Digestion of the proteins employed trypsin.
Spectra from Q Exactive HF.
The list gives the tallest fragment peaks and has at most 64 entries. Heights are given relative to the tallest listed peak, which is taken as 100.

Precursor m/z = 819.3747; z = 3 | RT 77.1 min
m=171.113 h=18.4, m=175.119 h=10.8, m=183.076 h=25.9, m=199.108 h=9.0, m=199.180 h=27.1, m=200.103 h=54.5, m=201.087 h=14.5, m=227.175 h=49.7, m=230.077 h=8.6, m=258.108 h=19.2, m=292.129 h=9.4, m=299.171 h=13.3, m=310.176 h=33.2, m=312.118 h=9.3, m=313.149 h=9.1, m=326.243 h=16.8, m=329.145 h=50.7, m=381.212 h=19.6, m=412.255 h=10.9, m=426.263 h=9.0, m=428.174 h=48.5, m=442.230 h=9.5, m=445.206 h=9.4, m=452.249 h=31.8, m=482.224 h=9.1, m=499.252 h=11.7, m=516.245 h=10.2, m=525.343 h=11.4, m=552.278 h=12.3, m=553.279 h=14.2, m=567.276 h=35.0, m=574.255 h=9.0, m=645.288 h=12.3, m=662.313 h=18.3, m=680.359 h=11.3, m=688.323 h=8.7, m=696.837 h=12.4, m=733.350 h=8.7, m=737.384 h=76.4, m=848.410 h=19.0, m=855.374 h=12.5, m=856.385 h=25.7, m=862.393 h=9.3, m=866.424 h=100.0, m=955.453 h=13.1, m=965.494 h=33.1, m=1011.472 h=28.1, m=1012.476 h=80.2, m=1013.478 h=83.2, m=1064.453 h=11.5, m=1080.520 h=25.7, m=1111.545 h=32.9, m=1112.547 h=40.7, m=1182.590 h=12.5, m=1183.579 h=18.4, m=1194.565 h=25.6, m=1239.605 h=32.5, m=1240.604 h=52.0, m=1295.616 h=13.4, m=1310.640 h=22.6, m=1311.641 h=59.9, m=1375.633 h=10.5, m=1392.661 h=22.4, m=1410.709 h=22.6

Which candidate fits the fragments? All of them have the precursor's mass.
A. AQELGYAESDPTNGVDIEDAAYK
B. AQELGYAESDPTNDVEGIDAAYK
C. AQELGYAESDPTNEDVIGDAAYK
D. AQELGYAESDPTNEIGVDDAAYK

B fits best.

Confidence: 99%
Peak assignments: {"171.113": "internal LG", "183.076": "b2-NH3", "199.108": "internal PT", "200.103": "b2", "201.087": "internal AE", "230.077": "internal ND", "258.108": "internal QE", "292.129": "internal GYA", "310.176": "y2", "312.118": "b3-NH3", "313.149": "internal PTN", "329.145": "b3", "381.212": "y3", "428.174": "internal DPTN", "442.230": "b4", "452.249": "y4", "482.224": "b5-NH3", "499.252": "b5", "567.276": "y5", "645.288": "b6-NH3", "662.313": "b6", "680.359": "y6", "688.323": "y13-NH3²⁺", "696.837": "y13²⁺", "733.350": "b7", "737.384": "y7", "848.410": "y8-H2O", "862.393": "b8", "866.424": "y8", "965.494": "y9", "1064.453": "b10", "1080.520": "y10", "1194.565": "y11", "1295.616": "y12", "1375.633": "y13-NH3", "1392.661": "y13"}
Further peaks fit a co-eluting peptide: LLVAGAVGVTSDTFER (2+), giving y1 175.119, b2 227.175, b3 326.243, b6 525.343, y4 552.278, y9 1011.472